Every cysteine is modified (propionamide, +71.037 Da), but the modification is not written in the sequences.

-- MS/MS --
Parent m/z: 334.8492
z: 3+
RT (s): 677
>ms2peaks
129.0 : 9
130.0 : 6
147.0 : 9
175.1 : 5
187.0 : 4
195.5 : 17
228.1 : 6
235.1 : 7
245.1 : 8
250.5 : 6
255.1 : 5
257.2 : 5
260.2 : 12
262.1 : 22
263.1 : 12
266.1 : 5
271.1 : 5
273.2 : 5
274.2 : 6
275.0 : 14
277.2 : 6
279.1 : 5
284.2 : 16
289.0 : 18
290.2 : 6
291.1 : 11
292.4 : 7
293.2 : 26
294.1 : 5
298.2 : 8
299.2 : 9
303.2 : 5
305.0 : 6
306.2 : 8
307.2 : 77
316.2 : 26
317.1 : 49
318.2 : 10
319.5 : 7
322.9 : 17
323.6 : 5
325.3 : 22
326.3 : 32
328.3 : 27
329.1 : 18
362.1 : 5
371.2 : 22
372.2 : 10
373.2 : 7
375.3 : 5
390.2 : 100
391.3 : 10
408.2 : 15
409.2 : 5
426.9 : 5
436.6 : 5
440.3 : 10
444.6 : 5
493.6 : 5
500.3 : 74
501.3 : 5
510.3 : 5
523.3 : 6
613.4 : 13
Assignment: RVDEIQSR 0.99
Modified residues: none | Formula: C40H71N15O15 | Calculated mass: 1001.5254 Da | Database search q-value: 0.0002 | Measured neutral mass: 1001.526 Da | Residues the ladder does not order: R1-D3
Annotation:
y3: 390.2
b5 2+: 307.2
b4: 500.3
y5 2+: 317.1
b3 or b6 2+: 371.2
y2: 262.1
b5: 613.4
y3 iso1: 391.3
b5-H2O 2+: 298.2
b4 iso1: 501.3
y1: 175.1

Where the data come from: Conditions of this sample: run type: fraction series; organism: Methanosaeta and Candidatus Velamenicoccus archaeovorus (enrichment culture); material: cells; medium: methanogenic medium with limonene as carbon source; extract: 10 000 S pellet (10kS cells); fraction: gel slice 02. Protease: trypsin. The measurements used LTQ Orbitrap Velos as the mass spectrometer and CID for fragmentation. Expect fragment mass errors of up to 0.5 m/z.